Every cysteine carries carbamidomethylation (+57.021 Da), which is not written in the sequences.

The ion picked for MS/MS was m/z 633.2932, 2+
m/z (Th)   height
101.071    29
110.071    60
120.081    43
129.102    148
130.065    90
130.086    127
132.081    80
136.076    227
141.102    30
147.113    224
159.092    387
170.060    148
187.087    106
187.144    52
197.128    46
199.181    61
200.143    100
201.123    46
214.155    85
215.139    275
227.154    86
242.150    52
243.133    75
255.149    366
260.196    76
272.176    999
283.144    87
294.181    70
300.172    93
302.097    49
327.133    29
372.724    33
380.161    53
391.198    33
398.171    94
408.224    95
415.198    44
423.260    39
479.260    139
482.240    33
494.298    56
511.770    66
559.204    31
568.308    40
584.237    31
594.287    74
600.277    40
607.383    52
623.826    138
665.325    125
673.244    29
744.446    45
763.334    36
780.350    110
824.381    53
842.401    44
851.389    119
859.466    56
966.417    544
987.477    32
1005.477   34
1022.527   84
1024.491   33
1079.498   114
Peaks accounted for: a2 = 272.176, y9 = 966.417, immonium W = 159.092, y1 = 147.113, y1-18 = 129.102, y4 = 479.260, y1-17 = 130.086, y6 = 665.325, y8 = 851.389, y10 = 1079.498, y7 = 780.350, y3 = 408.224, b2 = 300.172, y5 = 594.287, y2 = 294.181, internal DAD = 302.097, b3 = 415.198, immonium F = 120.081, y3-17 = 391.198
Proposed peptide: WIDADADANFK (prob. 0.99)
Modifications: none; Elemental formula: C57H80N14O19; Intensity explained: 51%; Backbone bonds with an ion: 10 of 10; Source protein: Uncharacterized protein (PSYICH_LOCUS9616, A0A9P0CU03); Protein positions: 11-21; Organism: Psylliodes chrysocephalus; Precursor neutral mass: 1264.572 Da
Another precursor seems to contribute: ELYDHLAYLK/2 at m/z 632.83, with b2 = 243.133, y2 = 260.196, y3 = 423.260, y4 = 494.298, y5 = 607.383, b7 = 842.401, y7 = 859.466, y8 = 1022.527

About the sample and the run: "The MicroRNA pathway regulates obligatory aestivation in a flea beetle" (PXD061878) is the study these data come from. The origin of the sample is Psylliodes chrysocephalus. Recorded for this sample: material: whole body, adult females (pool of 4). Cleaved with trypsin. For these measurements the instrument was Q Exactive and fragmentation was done by HCD.